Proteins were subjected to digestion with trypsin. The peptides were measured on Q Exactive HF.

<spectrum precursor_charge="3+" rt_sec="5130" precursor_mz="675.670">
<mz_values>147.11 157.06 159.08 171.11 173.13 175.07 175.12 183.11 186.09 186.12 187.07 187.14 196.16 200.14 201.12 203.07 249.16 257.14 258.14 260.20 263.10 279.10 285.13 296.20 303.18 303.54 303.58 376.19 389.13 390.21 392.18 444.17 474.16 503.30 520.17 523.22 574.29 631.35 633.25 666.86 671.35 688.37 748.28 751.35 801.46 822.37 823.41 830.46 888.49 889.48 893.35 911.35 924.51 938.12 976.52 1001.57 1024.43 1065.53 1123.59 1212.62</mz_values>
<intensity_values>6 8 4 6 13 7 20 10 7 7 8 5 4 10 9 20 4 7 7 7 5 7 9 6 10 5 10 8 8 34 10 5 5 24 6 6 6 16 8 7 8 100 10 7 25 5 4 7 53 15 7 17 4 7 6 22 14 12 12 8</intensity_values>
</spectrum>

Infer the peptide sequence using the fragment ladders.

The precursor m/z of 675.670 at charge 3+ translates to a neutral mass of 2023.988 Da.

Beginning at water plus a proton (19.018), read the y ions from the C-terminus:
y1 175.12: +156.10 = R
y2 303.18: +128.06 = Q
y3 390.21: +87.03 = S
y4 503.30: +113.09 = L/I
y5 631.35: +128.05 = Q
y6 688.37: +57.02 = G
y7 801.46: +113.09 = L/I
y8 888.49: +87.03 = S
y9 1001.57: +113.08 = L/I
From the final y ion to the full peptide (MH+): 1023.43 = a gap (residues unknown)

Reading from the N-terminal end, the b series starts at a proton (1.007):
b2 203.07: +202.06 = tentatively A + M, or D + S, order unknown
b? 389.13: +186.06 = tentatively W, or A + D, or E + G, order unknown
b? 520.17: +131.04 = M
b? 633.25: +113.08 = L/I
b? 748.28: +115.03 = D
b? 911.35: +163.07 = Y
b? 1024.43: +113.08 = L/I

Result: <202.06><186.06>MLDYLLSLGQLSQR, incomplete where a mass is shown. Each L may be isoleucine.

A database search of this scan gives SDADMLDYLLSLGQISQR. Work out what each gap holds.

Gap 202.06 -> SD (202.059)
Gap 186.06 -> AD (186.064)
Whole peptide: calculated 2023.988 Da, measured 2023.988.

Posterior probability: 99%
Peak labels:
ion	m/z
int DA-28	159.08
int LG	171.11
int LS-28	173.13
a2	175.07
y1	175.12
int LS-18	183.11
int GQ	186.09
int DA	187.07
int LS	201.12
b2	203.07
int SLG	258.14
int DY	279.10
y2	303.18
b4	389.13
y3	390.21
int LDY	392.18
y4	503.30
b5	520.17
y5	631.35
b6	633.25
y6-17	671.35
y6	688.37
b7	748.28
y7	801.46
y8	888.49
b8-18	893.35
b8	911.35
y9	1001.57
b9	1024.43